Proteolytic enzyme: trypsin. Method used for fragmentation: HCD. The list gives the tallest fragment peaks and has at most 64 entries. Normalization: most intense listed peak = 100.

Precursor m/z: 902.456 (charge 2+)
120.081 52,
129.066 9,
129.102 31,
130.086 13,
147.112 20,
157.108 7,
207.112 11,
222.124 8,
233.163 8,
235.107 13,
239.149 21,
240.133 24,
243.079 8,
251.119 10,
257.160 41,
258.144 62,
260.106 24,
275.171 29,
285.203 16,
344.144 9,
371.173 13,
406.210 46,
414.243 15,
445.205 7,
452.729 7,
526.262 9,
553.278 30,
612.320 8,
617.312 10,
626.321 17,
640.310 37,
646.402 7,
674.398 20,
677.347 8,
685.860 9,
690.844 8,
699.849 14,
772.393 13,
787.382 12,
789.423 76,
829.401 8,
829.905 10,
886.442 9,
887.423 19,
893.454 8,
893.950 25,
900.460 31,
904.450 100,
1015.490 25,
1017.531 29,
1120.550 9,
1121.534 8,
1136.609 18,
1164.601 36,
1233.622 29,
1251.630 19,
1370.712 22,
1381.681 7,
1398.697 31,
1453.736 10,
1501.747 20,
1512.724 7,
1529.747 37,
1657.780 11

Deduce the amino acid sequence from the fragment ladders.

At charge 2+, a precursor m/z of 902.456 gives a neutral mass of 1802.897 Da.

The y-ion series, read from the C-terminus, with a start of 19.018 (water plus a proton):
y1 147.112: +128.094 = K
y2 275.171: +128.059 = Q
y3 406.210: +131.039 = M
y4 553.278: +147.068 = F
y5 640.310: +87.032 = S
y6 787.382: +147.072 = F
y7 900.460: +113.078 = L/I
y8 1015.490: +115.030 = D
Between the last y ion and the whole peptide (MH+): 788.41 = a gap, left open

Series: b; read from: N-terminus; start: a proton (1.007):
b2 285.203: +284.196 = a gap consistent with K + R
b3 414.243: +129.040 = E
b5 674.398: +260.155 = a gap consistent with F + L/I
b6 789.423: +115.025 = D
b7 904.450: +115.027 = D
b8 1017.531: +113.081 = L/I
b9 1164.601: +147.070 = F
b10 1251.630: +87.029 = S
b11 1398.697: +147.067 = F
b12 1529.747: +131.050 = M
Gap from the last b ion to MH+ - H2O: 256.15 = a gap consistent with K + Q

The steps fix <gap 284.196>E<gap 260.155>DDLFSFMQK, where a mass stands for residues that they leave open. L is written for L/I.

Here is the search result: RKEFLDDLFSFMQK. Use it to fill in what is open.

Gap 284.196 -> RK (284.196)
Gap 260.155 -> FL (260.152)
Calculated mass 1802.903 Da; observed 1802.897 Da.

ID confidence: 99%
Assigned peaks: 147.112 y1 +K; 275.171 y2 +Q; 406.210 y3 +M; 553.278 y4 +F; 640.310 y5 +S; 787.382 y6 +F; 900.460 y7 +L; 1015.490 y8 +D; 285.203 b2 +RK; 414.243 b3 +E; 674.398 b5 +FL; 789.423 b6 +D; 904.450 b7 +D; 452.729 b7^2+; 1017.531 b8 +L; 1164.601 b9 +F; 1251.630 b10 +S; 626.321 b10^2+; 1398.697 b11 +F; 699.849 b11^2+; 1529.747 b12 +M; 1657.780 b13 +Q; 829.401 b13^2+; 129.102 y1-H2O; 130.086 y1-NH3; 257.160 y2-H2O; 258.144 y2-NH3; 772.393 b6-NH3; 886.442 b7-H2O; 887.423 b7-NH3; 1233.622 b10-H2O; 617.312 b10-H2O^2+; 1381.681 b11-NH3; 690.844 b11-H2O^2+; 1512.724 b12-NH3; 646.402 a5; 1136.609 a9; 1370.712 a11; 1501.747 a12; 893.454 prec-H2O^2+; 893.950 prec-NH3^2+; 207.112 FS-CO internal; 235.107 FS internal; 260.106 MQ internal; 344.144 LDD internal; 120.081 imm F; 829.905 b13^2+ isotope